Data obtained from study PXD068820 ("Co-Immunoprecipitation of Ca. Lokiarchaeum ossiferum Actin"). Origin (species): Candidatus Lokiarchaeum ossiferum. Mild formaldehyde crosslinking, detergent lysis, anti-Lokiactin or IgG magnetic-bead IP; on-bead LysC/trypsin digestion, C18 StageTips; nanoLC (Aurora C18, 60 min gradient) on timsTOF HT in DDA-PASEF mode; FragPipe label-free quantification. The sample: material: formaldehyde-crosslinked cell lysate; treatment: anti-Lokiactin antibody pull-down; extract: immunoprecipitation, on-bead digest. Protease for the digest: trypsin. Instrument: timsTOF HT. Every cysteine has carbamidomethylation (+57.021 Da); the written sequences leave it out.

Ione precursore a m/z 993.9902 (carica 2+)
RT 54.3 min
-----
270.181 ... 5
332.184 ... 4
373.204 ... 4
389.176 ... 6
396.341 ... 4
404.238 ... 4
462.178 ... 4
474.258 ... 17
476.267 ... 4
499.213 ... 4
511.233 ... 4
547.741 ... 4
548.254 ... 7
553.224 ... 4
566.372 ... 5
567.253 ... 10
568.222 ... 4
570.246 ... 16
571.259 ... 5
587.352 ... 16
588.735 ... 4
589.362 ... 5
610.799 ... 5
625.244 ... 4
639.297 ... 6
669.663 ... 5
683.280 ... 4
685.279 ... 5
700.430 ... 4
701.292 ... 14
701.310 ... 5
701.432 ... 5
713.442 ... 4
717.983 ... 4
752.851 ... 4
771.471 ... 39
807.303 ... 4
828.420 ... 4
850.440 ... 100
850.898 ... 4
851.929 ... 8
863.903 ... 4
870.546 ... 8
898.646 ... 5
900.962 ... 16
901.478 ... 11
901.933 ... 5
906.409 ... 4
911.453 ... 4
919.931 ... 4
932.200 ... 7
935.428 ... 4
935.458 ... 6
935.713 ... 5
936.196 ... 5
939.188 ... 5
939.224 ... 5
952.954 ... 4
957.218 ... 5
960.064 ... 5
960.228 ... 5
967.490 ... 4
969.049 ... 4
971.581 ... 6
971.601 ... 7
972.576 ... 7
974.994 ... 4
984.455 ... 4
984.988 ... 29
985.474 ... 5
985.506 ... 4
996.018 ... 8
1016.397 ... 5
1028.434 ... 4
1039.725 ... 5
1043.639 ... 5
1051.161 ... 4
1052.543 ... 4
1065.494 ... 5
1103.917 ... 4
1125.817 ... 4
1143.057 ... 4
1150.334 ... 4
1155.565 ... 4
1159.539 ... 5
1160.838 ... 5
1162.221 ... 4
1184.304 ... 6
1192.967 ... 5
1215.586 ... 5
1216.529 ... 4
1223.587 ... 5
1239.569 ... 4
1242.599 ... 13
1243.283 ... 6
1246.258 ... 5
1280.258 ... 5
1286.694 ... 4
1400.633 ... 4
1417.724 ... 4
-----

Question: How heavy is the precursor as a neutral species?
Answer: 1985.966 Da, calculated as (m/z − 1.00728) × 2.

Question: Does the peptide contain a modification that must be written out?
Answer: Negative.

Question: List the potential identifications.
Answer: GETPNAMDEATVAILAAQGK
Probability: 0.99
Alternatives: -

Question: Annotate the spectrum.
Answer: 474.258: y5; 499.213: b5; 553.224: b6-NH3; 570.246: b6; 587.352: y6; 683.280: b7-H2O; 700.430: y7; 701.292: b7; 771.471: y8; 850.440: y17 2+; 870.546: y9; 900.962: y18 2+; 971.581: y10; 984.988: prec-H2O 2+; 985.474: prec-NH3 2+; 1016.397: b10; 1216.529: b12; 1286.694: y13; 1400.633: b14; 1417.724: y14

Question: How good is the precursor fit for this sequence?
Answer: The deviation from the calculated m/z of 993.9937 is -3.5 ppm.